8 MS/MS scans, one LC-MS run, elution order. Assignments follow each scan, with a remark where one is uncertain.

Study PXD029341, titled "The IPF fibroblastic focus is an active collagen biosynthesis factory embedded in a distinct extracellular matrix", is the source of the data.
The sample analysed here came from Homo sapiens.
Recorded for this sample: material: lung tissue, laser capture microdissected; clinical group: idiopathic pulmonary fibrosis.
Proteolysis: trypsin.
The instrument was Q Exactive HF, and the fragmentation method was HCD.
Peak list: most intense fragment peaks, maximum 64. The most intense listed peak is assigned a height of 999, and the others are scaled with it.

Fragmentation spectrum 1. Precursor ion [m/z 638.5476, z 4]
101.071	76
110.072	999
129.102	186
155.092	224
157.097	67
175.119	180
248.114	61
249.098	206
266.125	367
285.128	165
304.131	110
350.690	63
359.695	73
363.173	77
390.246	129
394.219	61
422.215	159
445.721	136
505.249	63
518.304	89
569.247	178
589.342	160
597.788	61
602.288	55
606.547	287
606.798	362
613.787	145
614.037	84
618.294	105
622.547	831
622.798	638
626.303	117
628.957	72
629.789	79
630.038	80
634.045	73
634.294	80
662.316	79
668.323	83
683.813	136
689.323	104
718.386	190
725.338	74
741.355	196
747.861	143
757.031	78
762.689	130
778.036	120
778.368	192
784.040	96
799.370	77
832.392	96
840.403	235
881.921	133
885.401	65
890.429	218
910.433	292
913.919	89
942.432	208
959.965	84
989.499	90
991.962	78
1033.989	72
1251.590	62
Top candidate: HQGVM[+15.9949]VGMGQK[+27.9949]DSYVGDEAQSKR
Confidence: possible
Not ruled out: HQGVM[+15.9949]VGMGQKDS[+27.9949]YVGDEAQSKR, unlikely
Positional isomers that this scan does not fully resolve.
Peak assignments for the leading candidate:
101.071	76	imm. Q
110.072	999	imm. H
129.102	186	GV-CO internal
155.092	224	?
157.097	67	GV internal
175.119	180	y1
248.114	61	b2-H2O
249.098	206	b2-NH3
266.125	367	b2
285.128	165	b5^2
304.131	110	GVM[+15.9949] internal
350.690	63	y6-H2O^2
359.695	73	y6^2
363.173	77	b7^2
390.246	129	y3
394.219	61	a4
422.215	159	b4
445.721	136	y8^2
505.249	63	b5-CH4SO
518.304	89	y4
569.247	178	b5
589.342	160	y5
597.788	61	?
602.288	55	?
606.547	287	?
606.798	362	?
613.787	145	?
614.037	84	?
618.294	105	?
622.547	831	parent-CH4SO^4
622.798	638	parent-CH4SO^4+i
626.303	117	?
628.957	72	?
629.789	79	?
630.038	80	?
634.045	73	parent-H2O^4
634.294	80	parent-NH3^4
662.316	79	?
668.323	83	b6
683.813	136	?
689.323	104	?
718.386	190	y6
725.338	74	b7
741.355	196	?
747.861	143	?
757.031	78	?
762.689	130	y21^3
778.036	120	?
778.368	192	?
784.040	96	?
799.370	77	?
832.392	96	?
840.403	235	?
881.921	133	?
885.401	65	?
890.429	218	y8
910.433	292	?
913.919	89	y16^2
942.432	208	y17^2
959.965	84	?
989.499	90	y9
991.962	78	y18^2
1033.989	72	?
1251.590	62	?

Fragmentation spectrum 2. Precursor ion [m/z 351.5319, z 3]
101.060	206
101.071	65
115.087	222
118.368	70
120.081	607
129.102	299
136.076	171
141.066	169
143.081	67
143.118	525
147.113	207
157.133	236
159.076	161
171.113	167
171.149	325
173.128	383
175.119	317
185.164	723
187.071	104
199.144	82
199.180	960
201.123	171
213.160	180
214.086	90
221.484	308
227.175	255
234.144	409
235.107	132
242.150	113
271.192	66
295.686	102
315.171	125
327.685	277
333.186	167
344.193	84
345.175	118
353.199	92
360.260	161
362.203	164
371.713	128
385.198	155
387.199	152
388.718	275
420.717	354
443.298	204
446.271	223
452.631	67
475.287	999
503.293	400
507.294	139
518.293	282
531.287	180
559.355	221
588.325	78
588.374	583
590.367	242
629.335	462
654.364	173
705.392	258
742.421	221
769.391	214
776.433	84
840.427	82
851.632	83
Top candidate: LVADFM[+15.9949]AK[+14.0157]K
Confidence: probable
Modified residues: oxidation on M6 and methylation on K8; Precursor mass error: +0.3 ppm; Order not shown by the fragments: L1-V2, A7-K8
Peak assignments:
101.060	206	?
101.071	65	?
115.087	222	?
118.368	70	?
120.081	607	imm. F
129.102	299	y1-H2O
136.076	171	?
141.066	169	?
143.081	67	?
143.118	525	?
147.113	207	y1
157.133	236	?
159.076	161	?
171.113	167	?
171.149	325	?
173.128	383	?
175.119	317	?
185.164	723	a2
187.071	104	?
199.144	82	?
199.180	960	?
201.123	171	?
213.160	180	b2
214.086	90	?
221.484	308	?
227.175	255	?
234.144	409	?
235.107	132	?
242.150	113	?
271.192	66	?
295.686	102	y5-CH4SO^2
315.171	125	?
327.685	277	y5^2
333.186	167	?
344.193	84	?
345.175	118	?
353.199	92	y6-CH4SO^2
360.260	161	y3
362.203	164	?
371.713	128	?
385.198	155	y6^2
387.199	152	?
388.718	275	y7-CH4SO^2
420.717	354	y7^2
443.298	204	y4-CH4SO
446.271	223	?
452.631	67	?
475.287	999	?
503.293	400	?
507.294	139	y4
518.293	282	?
531.287	180	?
559.355	221	?
588.325	78	?
588.374	583	?
590.367	242	y5-CH4SO
629.335	462	?
654.364	173	y5
705.392	258	y6-CH4SO
742.421	221	?
769.391	214	y6
776.433	84	y7-CH4SO
840.427	82	y7
851.632	83	?

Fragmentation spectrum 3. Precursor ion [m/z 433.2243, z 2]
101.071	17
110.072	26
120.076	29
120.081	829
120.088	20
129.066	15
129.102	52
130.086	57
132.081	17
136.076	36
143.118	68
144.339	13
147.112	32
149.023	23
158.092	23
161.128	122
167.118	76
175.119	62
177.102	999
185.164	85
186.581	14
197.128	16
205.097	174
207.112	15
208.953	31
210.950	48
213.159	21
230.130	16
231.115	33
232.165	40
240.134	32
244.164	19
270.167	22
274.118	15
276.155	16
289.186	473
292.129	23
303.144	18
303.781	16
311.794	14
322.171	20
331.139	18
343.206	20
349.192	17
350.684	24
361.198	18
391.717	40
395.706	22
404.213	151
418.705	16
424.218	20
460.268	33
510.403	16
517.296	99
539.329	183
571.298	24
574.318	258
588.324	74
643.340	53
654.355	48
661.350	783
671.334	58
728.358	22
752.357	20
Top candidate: unassigned

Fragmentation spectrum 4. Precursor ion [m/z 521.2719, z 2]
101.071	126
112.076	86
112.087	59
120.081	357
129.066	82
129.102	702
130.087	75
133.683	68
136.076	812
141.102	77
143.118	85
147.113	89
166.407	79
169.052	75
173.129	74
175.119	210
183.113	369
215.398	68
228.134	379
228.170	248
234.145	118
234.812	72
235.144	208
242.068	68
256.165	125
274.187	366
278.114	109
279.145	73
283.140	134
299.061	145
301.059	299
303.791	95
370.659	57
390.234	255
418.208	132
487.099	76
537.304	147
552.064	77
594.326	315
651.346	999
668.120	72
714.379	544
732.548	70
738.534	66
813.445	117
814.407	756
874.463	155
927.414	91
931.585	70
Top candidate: GAVYGGFK[+27.9949]SK
Confidence: probable
Modified residues: formylation on K8; Precursor mass error: +0.1 ppm; Protein's organism: Homo sapiens; Order not shown by the fragments: G1-A2
Peak assignments:
101.071	126	a2
112.076	86	?
112.087	59	?
120.081	357	imm. F
129.066	82	b2
129.102	702	y1-H2O
130.087	75	y1-NH3
133.683	68	?
136.076	812	imm. Y
141.102	77	?
143.118	85	?
147.113	89	y1
166.407	79	?
169.052	75	?
173.129	74	?
175.119	210	?
183.113	369	?
215.398	68	?
228.134	379	b3
228.170	248	?
234.145	118	y2
234.812	72	?
235.144	208	?
242.068	68	?
256.165	125	?
274.187	366	?
278.114	109	YGG internal
279.145	73	?
283.140	134	?
299.061	145	?
301.059	299	?
303.791	95	?
370.659	57	?
390.234	255	y3
418.208	132	GGFK[+27.9949] internal
487.099	76	?
537.304	147	y4
552.064	77	?
594.326	315	y5
651.346	999	y6
668.120	72	?
714.379	544	?
732.548	70	?
738.534	66	?
813.445	117	?
814.407	756	y7
874.463	155	?
927.414	91	?
931.585	70	?

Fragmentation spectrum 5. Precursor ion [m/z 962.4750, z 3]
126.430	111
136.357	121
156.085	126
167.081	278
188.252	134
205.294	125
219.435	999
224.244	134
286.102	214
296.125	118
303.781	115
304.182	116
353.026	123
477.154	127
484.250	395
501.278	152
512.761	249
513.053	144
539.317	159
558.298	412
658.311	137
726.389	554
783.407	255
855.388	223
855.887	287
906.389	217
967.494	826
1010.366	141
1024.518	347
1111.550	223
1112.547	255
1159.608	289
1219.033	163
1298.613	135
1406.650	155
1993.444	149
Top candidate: GLTGPIGP[+15.9949]P[+15.9949]GPAGAP[+15.9949]GDKGESGPSGPAGPTGAR
Confidence: unlikely
Not ruled out: GLTGPIGPP[+15.9949]GP[+15.9949]AGAP[+15.9949]GDKGESGPSGPAGPTGAR, unlikely
Positional isomers that this scan does not fully resolve.
Peak assignments for the leading candidate:
126.430	111	?
136.357	121	?
156.085	126	?
167.081	278	?
188.252	134	?
205.294	125	?
219.435	999	?
224.244	134	?
286.102	214	P[+15.9949]GD internal
296.125	118	?
303.781	115	?
304.182	116	?
353.026	123	?
477.154	127	?
484.250	395	y11^2
501.278	152	y5
512.761	249	y12^2
513.053	144	?
539.317	159	b6
558.298	412	y6
658.311	137	?
726.389	554	y8
783.407	255	y9
855.388	223	?
855.887	287	?
906.389	217	?
967.494	826	y11
1010.366	141	?
1024.518	347	y12
1111.550	223	y13
1112.547	255	y13+i
1159.608	289	?
1219.033	163	?
1298.613	135	y30-H2O^2
1406.650	155	?
1993.444	149	?

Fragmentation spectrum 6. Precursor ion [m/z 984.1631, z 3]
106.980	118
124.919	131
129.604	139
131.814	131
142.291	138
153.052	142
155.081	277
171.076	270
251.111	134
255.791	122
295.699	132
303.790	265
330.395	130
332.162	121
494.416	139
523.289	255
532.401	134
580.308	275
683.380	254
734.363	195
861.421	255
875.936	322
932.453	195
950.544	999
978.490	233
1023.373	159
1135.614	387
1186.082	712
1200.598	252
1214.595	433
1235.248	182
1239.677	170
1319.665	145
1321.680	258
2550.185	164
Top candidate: GPTGPIGPP[+15.9949]GP[+15.9949]AGQP[+15.9949]GDKGEGGAPGLP[+15.9949]GIAGPR
Confidence: unlikely
Not ruled out: GPTGPIGP[+15.9949]P[+15.9949]GPAGQP[+15.9949]GDKGEGGAPGLP[+15.9949]GIAGPR, unlikely
Positional isomers that this scan does not fully resolve.
Peak assignments for the leading candidate:
106.980	118	?
124.919	131	?
129.604	139	?
131.814	131	?
142.291	138	?
153.052	142	?
155.081	277	b2
171.076	270	P[+15.9949]G internal
251.111	134	?
255.791	122	?
295.699	132	?
303.790	265	?
330.395	130	?
332.162	121	?
494.416	139	?
523.289	255	b6
532.401	134	?
580.308	275	b7
683.380	254	y7
734.363	195	?
861.421	255	?
875.936	322	?
932.453	195	?
950.544	999	y10
978.490	233	parent-NH3^3
1023.373	159	?
1135.614	387	y13
1186.082	712	y26^2
1200.598	252	?
1214.595	433	y27^2
1235.248	182	?
1239.677	170	?
1319.665	145	y29^2
1321.680	258	y15
2550.185	164	?

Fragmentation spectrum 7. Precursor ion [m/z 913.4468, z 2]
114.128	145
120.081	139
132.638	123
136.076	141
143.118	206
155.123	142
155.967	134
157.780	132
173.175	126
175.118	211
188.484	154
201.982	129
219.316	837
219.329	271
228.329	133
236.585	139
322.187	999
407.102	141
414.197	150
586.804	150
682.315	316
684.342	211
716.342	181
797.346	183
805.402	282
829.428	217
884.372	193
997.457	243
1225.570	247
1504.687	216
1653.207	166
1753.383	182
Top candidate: not identified

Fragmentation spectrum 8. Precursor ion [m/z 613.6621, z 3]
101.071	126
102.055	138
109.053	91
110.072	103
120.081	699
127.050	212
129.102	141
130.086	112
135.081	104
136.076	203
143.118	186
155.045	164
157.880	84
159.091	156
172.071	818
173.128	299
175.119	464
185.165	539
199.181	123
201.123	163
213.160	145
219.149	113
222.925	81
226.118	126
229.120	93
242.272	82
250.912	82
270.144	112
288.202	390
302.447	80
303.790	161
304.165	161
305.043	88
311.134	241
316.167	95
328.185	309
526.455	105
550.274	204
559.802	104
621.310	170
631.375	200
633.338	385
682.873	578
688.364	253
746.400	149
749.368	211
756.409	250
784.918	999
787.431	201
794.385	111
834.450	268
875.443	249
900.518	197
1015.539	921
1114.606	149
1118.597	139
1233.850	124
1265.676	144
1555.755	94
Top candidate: GNVGFVFTK[+14.0157]EDLTEIR
Confidence: probable
Modified residues: methylation on K9; Precursor mass error: +3.8 ppm; Order not shown by the fragments: G1-N2, T8-K9, L12-E14
Peak assignments:
101.071	126	?
102.055	138	imm. E
109.053	91	?
110.072	103	?
120.081	699	imm. F
127.050	212	?
129.102	141	?
130.086	112	?
135.081	104	?
136.076	203	?
143.118	186	?
155.045	164	b2-NH3
157.880	84	?
159.091	156	?
172.071	818	b2
173.128	299	?
175.119	464	y1
185.165	539	?
199.181	123	?
201.123	163	DL-CO internal
213.160	145	?
219.149	113	?
222.925	81	?
226.118	126	?
229.120	93	DL internal
242.272	82	?
250.912	82	?
270.144	112	?
288.202	390	y2
302.447	80	?
303.790	161	?
304.165	161	VGF internal
305.043	88	?
311.134	241	b4-NH3
316.167	95	?
328.185	309	?
526.455	105	?
550.274	204	?
559.802	104	y9^2
621.310	170	?
631.375	200	y5
633.338	385	y10^2
682.873	578	y11^2
688.364	253	?
746.400	149	y6
749.368	211	?
756.409	250	y12^2
784.918	999	y13^2
787.431	201	?
794.385	111	?
834.450	268	y14^2
875.443	249	y7
900.518	197	?
1015.539	921	?
1114.606	149	?
1118.597	139	y9
1233.850	124	?
1265.676	144	y10
1555.755	94	?